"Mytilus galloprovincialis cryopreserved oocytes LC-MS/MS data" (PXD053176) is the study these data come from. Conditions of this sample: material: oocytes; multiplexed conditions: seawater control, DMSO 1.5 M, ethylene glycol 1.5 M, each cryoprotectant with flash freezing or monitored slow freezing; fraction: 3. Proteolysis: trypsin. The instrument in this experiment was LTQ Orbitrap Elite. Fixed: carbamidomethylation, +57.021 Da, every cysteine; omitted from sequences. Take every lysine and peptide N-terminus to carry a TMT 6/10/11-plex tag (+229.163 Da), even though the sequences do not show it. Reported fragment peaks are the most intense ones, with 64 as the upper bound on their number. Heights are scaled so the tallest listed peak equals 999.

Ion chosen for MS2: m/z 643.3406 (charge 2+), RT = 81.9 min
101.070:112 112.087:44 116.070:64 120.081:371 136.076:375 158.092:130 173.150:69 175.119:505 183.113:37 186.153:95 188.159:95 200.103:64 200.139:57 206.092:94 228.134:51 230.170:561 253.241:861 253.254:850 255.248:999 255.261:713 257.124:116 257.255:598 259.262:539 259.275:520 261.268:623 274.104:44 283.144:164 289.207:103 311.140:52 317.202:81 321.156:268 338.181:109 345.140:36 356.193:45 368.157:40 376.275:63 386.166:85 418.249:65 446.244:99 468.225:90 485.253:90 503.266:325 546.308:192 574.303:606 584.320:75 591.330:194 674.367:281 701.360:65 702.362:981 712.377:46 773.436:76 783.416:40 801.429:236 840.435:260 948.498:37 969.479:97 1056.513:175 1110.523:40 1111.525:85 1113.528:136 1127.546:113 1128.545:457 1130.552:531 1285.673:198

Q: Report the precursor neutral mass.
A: 1284.667 Da, the result of (m/z minus 1.00728) times 2.

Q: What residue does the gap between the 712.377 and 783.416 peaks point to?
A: They sit 71.039 apart, and that matches alanine (A) (residue mass 71.037).

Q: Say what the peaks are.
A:
175.119 → y1 +R
338.181 → y2 +Y
485.253 → y3 +F
584.320 → y4 +V
712.377 → y5 +Q
783.416 → y6 +A
840.435 → y7 +G
969.479 → y8 +E
317.202 → b1 +S
446.244 → b2 +E
503.266 → b3 +G
574.303 → b4 +A
702.362 → b5 +Q
801.429 → b6 +V
948.498 → b7 +F
158.092 → y1-NH3
321.156 → y2-NH3
468.225 → y3-NH3
289.207 → a1
418.249 → a2
546.308 → a4
674.367 → a5
773.436 → a6
1285.673 → precursor
257.124 → int(GAQ)
356.193 → int(GAQV)
386.166 → int(EGAQ)
101.070 → imm. Q
112.087 → imm. R-NH3
120.081 → imm. F
136.076 → imm. Y
230.170 → intact tag

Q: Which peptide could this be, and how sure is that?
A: SEGAQVFYR (0.99)

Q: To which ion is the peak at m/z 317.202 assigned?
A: Ion b1 is the peak at m/z 317.202: the first residue (S), charge 1+.

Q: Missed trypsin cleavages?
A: Missed sites: 0.